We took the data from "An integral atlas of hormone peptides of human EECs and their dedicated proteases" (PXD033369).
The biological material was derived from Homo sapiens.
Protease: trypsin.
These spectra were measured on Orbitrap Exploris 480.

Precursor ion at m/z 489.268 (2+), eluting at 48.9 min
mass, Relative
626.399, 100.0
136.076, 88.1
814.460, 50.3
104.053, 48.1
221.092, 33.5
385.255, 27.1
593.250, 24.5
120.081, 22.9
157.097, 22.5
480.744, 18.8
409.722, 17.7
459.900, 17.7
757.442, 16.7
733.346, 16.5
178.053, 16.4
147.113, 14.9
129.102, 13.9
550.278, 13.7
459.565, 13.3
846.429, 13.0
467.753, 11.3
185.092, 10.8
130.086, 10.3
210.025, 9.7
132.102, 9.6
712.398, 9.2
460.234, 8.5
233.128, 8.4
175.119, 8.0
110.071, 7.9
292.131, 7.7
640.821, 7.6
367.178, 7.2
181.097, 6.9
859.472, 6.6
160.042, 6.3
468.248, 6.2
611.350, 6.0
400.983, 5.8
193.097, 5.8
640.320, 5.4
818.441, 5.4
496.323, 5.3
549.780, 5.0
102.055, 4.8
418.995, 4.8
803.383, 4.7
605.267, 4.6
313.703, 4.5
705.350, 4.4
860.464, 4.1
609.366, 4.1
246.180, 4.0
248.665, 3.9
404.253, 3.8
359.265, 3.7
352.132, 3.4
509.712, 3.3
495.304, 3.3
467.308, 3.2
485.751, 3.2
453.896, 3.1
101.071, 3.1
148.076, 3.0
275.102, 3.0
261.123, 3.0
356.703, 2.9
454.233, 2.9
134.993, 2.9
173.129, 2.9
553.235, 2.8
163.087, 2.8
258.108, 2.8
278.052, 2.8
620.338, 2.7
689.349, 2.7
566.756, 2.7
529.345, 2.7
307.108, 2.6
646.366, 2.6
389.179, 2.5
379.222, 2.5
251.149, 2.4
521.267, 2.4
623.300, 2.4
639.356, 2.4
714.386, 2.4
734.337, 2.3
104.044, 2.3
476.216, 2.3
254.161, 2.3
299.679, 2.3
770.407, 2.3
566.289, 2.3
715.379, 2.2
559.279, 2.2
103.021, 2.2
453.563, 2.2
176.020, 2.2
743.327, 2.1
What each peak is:
132.10  y_1+ +L
529.35  y_4+ +RQI
626.40  y_5+ +P
313.70  y_5++
757.44  y_6+ +M
379.22  y_6++
814.46  y_7+ +G
221.09  b_2+ +YG
352.13  b_3+ +M
733.35  b_6+ +PRQ
367.18  b_6++
846.43  b_7+ +I
609.37  y_5-NH3+
193.10  a_2+
705.35  a_6+
254.16  internal-PR
495.30  internal-PRQI
101.07  imm(Q)
104.05  imm(M)
136.08  imm(Y)
Candidate: YGMPRQIL, high
Modifications: none | Chemical formula: C44H72N12O11S | Calculated monoisotopic mass: 976.5164 Da | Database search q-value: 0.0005 | Organism: Homo sapiens | Residues the ladder does not order: R5-Q6